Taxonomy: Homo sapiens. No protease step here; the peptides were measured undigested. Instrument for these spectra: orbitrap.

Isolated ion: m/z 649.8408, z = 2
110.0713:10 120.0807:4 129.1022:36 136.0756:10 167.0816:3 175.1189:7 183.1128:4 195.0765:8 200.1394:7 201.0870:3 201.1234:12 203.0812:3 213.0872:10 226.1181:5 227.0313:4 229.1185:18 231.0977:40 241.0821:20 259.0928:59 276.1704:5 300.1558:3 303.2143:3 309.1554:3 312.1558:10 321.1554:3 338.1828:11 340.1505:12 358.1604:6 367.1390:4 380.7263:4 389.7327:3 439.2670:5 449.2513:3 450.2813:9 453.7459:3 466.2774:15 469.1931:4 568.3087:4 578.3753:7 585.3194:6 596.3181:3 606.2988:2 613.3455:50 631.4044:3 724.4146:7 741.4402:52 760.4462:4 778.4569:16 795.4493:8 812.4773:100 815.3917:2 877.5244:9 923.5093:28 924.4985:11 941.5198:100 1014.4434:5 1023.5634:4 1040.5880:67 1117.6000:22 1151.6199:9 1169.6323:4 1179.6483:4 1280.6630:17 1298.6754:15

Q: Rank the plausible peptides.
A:
* EEVEAKFKRY [very high]

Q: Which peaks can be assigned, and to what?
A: Imm-F = 120.0807, Imm-Y = 136.0756, AK internal = 200.1394, EA internal = 201.0870, EV-28 internal = 201.1234, EV internal = 229.1185, a2 = 231.0977, b2-18 = 241.0821, b2 = 259.0928, KF internal = 276.1704, VEA internal = 300.1558, y2-17 = 321.1554, y2 = 338.1828, b3-18 = 340.1505, b3 = 358.1604, y3-17 = 449.2513, y3 = 466.2774, b4-18 = 469.1931, y9^2 = 585.3194, y4-17 = 596.3181, y4 = 613.3455, y5-17 = 724.4146, y5 = 741.4402, y6-17 = 795.4493, y6 = 812.4773, b7-18 = 815.3917, y7-18 = 923.5093, y7-17 = 924.4985, y7 = 941.5198, y8-17 = 1023.5634, y8 = 1040.5880, b9 = 1117.6000, y9-18 = 1151.6199, y9 = 1169.6323, parent = 1298.6754

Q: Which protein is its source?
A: MICOS complex subunit MIC19 (CHCHD3, Q9NX63), residues 168 to 177.

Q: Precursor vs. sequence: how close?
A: The m/z calculates to 649.8406, so the error is +0.3 ppm.